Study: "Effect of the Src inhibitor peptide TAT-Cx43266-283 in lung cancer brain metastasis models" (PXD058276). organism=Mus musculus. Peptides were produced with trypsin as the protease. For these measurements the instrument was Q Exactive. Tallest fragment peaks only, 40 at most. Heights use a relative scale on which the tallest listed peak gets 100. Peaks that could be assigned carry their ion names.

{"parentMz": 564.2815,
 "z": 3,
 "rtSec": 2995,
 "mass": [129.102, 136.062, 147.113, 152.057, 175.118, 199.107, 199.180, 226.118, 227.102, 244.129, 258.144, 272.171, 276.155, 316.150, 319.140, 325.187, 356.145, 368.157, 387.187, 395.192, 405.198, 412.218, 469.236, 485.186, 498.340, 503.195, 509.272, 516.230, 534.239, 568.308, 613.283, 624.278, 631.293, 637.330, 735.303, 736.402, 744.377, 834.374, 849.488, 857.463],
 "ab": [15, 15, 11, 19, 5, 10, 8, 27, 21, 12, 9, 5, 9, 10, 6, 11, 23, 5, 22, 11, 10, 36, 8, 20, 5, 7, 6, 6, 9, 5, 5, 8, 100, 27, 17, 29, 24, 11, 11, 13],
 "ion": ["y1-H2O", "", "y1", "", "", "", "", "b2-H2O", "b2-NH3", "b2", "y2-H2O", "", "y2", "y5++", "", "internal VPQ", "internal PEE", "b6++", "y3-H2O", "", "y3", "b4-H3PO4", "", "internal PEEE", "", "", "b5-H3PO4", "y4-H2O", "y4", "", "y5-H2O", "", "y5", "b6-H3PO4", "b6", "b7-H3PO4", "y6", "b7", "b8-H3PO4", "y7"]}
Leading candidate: KDS(ph)VPQVLLPEEEK - 0.99
Monoisotopic mass: 1689.8226 Da | Mass error: +0.0 ppm | Protein: Rho guanine nucleotide exchange factor 6 (Arhgef6, Q8K4I3) | Residues: 677-690 | Neutral mass: 1689.823 Da